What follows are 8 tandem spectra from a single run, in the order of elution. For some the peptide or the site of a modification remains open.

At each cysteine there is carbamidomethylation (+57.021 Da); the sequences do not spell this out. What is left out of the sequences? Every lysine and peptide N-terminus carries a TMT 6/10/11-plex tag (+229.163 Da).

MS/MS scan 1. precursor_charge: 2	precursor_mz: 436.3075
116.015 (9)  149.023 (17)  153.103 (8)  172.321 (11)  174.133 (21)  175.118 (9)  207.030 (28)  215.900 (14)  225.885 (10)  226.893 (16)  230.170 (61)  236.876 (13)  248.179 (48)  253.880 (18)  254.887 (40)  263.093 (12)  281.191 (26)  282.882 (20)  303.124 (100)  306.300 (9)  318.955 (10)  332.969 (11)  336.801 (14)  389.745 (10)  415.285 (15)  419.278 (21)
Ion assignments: nothing assigned
Possible sequences: unknown

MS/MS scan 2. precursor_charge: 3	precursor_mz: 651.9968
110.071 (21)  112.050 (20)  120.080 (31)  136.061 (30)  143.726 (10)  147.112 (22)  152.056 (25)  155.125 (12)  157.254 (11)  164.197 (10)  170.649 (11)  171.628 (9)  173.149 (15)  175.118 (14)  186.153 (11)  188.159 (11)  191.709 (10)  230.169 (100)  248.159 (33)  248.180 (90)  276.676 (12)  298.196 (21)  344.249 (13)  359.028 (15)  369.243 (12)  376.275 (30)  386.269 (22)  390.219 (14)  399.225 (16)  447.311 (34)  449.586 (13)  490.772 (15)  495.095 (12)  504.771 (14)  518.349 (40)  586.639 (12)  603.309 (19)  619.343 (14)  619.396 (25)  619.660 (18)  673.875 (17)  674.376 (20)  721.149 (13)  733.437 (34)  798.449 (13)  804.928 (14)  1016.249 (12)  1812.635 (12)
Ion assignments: nothing assigned
Possible sequences: not identified

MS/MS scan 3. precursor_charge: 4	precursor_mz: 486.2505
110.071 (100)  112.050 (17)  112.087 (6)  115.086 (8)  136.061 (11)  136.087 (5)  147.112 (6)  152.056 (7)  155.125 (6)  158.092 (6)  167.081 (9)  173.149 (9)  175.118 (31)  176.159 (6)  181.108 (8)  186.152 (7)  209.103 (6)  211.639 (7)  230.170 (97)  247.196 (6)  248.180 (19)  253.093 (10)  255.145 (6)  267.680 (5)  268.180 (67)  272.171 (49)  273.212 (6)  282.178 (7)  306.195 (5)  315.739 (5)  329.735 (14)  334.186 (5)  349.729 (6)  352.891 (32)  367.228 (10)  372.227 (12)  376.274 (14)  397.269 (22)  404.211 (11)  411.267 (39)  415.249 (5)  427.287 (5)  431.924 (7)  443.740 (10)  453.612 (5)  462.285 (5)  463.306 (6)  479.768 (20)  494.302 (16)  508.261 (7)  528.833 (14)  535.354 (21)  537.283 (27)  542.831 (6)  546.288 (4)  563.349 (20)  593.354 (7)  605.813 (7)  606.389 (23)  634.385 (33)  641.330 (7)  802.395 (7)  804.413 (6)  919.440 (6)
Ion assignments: nothing assigned
Possible sequences: unassigned

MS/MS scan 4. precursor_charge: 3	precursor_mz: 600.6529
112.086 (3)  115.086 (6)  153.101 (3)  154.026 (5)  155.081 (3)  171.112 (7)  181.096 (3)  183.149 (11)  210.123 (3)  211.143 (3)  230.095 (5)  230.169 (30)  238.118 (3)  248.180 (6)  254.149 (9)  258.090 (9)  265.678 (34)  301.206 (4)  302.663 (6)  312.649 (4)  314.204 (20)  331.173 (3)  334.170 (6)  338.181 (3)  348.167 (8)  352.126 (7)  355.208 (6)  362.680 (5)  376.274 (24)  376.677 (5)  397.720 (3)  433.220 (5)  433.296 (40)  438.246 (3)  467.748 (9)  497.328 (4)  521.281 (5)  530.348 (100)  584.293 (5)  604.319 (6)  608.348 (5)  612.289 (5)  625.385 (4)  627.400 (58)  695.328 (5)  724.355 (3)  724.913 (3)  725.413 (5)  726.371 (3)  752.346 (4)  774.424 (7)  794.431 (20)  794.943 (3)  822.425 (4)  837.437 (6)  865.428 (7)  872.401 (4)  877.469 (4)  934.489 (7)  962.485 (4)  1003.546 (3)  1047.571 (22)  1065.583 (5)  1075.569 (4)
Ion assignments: nothing assigned
Possible sequences: unassigned

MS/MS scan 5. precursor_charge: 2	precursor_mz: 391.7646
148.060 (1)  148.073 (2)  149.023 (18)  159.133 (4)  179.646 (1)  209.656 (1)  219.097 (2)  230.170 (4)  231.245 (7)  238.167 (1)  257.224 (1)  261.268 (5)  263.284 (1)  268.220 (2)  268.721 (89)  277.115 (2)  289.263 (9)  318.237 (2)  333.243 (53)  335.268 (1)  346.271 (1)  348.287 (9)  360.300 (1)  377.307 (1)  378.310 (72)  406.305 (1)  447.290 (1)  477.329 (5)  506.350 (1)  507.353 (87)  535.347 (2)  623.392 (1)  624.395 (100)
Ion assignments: nothing assigned
Possible sequences: no peptide assigned

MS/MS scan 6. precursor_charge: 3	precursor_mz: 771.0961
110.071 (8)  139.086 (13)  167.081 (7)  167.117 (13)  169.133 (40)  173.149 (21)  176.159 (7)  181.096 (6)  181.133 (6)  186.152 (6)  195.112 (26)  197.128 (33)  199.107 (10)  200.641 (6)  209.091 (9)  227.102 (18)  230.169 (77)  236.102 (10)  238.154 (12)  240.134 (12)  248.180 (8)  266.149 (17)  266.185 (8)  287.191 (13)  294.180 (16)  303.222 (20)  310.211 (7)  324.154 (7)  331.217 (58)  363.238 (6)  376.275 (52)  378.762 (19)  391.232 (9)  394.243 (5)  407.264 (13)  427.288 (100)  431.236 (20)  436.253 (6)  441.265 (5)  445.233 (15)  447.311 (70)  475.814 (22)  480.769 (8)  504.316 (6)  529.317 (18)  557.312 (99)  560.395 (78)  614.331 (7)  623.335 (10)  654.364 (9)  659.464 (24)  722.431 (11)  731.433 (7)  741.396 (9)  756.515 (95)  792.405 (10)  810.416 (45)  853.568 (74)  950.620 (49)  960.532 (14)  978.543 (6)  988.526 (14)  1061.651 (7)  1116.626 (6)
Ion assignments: nothing assigned
Possible sequences: unidentified

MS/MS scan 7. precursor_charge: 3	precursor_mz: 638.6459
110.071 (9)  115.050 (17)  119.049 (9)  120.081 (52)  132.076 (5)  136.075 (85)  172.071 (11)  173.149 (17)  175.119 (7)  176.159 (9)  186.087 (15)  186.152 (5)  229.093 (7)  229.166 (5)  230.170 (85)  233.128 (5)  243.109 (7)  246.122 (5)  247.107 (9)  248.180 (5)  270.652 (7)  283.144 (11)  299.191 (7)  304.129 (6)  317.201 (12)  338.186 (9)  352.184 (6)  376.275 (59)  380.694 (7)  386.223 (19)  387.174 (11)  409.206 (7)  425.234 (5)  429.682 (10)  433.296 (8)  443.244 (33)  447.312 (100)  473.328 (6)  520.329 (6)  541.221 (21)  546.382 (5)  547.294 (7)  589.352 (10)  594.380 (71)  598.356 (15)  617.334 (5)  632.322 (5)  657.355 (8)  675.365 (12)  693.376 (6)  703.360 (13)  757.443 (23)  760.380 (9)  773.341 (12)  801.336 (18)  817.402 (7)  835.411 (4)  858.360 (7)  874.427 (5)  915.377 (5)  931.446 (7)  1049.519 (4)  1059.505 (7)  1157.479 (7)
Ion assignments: nothing assigned
Possible sequences: unidentified

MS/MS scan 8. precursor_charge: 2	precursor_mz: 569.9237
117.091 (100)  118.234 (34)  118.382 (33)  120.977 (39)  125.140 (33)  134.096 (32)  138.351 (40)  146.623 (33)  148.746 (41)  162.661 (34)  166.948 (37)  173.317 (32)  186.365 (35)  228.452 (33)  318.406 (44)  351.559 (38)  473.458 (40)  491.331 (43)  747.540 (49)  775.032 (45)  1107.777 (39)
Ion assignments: nothing assigned
Possible sequences: unknown

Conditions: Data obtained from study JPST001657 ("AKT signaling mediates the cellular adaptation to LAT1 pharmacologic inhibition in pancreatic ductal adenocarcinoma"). Source species: Homo sapiens. Proteolysis was carried out with trypsin. Instrument for these spectra: Q Exactive.